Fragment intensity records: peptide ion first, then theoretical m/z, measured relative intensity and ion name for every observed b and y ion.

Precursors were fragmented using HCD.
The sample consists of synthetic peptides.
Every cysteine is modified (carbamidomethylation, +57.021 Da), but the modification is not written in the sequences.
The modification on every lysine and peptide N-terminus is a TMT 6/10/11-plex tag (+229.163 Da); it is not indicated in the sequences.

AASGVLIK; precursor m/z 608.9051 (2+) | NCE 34
301.21;63 (b1)
372.24;50 (b2)
376.28;100 (y1)
459.28;28 (b3)
489.36;45 (y2)
516.30;24 (b4)
602.44;54 (y3)
615.37;64 (b5)
701.51;9 (y4)
728.45;55 (b6)
758.53;23 (y5)
841.53;35 (b7)
845.57;30 (y6)
916.60;30 (y7)

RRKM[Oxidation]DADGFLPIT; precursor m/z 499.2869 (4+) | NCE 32
120.07;22 (y1)
330.20;4 (y3)
387.90;2 (b5+++)
449.92;9 (b7+++)
468.93;5 (b8+++)
517.95;49 (b9+++)
555.65;100 (b10+++)
581.35;3 (b5++)
588.00;10 (b11+++)
625.69;1 (b12+++)
674.38;2 (b7++)
702.89;2 (b8++)
776.43;19 (b9++)
832.97;16 (b10++)

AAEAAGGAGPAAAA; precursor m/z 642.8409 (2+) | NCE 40
161.09;5 (y2)
301.21;7 (b1)
372.24;7 (b2)
400.22;2 (y5)
501.29;18 (b3)
572.32;26 (b4)
643.36;32 (b5)
700.38;15 (b6)
757.40;46 (b7)
828.44;30 (b8)
885.46;100 (b9)

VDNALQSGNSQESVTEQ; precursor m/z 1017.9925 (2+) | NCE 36
147.08;62 (y1)
276.12;8 (y2)
329.24;13 (b1)
377.17;12 (y3)
444.27;37 (b2)
558.31;28 (b3)
629.35;77 (b4)
742.43;100 (b5)
870.49;86 (b6)
957.52;26 (b7)
1014.54;22 (b8)
1128.58;27 (b9)
1215.62;13 (b10)
1343.68;6 (b11)
1472.72;8 (b12)
1559.75;3 (b13)

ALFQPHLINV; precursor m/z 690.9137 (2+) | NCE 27
232.13;5 (y2)
301.21;5 (b1)
345.21;4 (y3)
414.29;2 (b2)
458.30;2 (y4)
462.27;73 (b6++)
518.81;100 (b7++)
561.36;10 (b3)
575.35;84 (b8++)
595.36;1 (y5)
632.37;46 (b9++)
689.42;23 (b4)
692.41;10 (y6)
923.53;7 (b6)
1036.61;3 (b7)

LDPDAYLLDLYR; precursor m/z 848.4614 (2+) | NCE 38
175.12;24 (y1)
338.18;5 (y2)
343.25;20 (b1)
451.27;58 (y3)
458.28;100 (b2)
566.29;4 (y4)
670.36;20 (b4)
679.38;3 (y5)
741.40;15 (b5)
792.46;4 (y6)
904.46;17 (b6)
955.52;3 (y7)
1017.55;7 (b7)
1026.56;28 (y8)
1130.63;2 (b8)
1141.59;2 (y9)
1238.64;49 (y10)
1245.66;10 (b9)
1353.67;4 (y11)
1358.74;1 (b10)

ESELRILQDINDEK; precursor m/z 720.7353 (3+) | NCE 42
253.16;31 (y2++)
359.21;41 (b1)
376.28;72 (y1)
422.74;39 (b5++)
446.24;24 (b2)
479.28;5 (b6++)
505.32;100 (y2)
535.82;8 (b7++)
575.29;89 (b3)
599.85;14 (b8++)
620.35;24 (y3)
657.37;97 (b9++)
658.87;4 (y9++)
688.37;27 (b4)
713.91;4 (b10++)
734.39;35 (y4)
770.93;7 (b11++)
793.46;13 (y11++)
828.44;67 (b12++)
844.47;5 (b5)
847.47;30 (y5)
901.50;6 (y13++)
957.56;5 (b6)
962.50;12 (y6)
1090.56;5 (y7)
1203.64;6 (y8)
1313.73;8 (b9)
1316.73;4 (y9)

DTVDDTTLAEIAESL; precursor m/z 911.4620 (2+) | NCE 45
132.10;12 (y1)
219.13;13 (y2)
345.20;29 (b1)
446.24;32 (b2)
545.31;47 (b3)
660.34;70 (b4)
661.34;11 (y6)
775.37;100 (b5)
876.41;37 (b6)
977.46;57 (b7)
1090.55;9 (b8)
1161.58;10 (b9)
1290.63;6 (b10)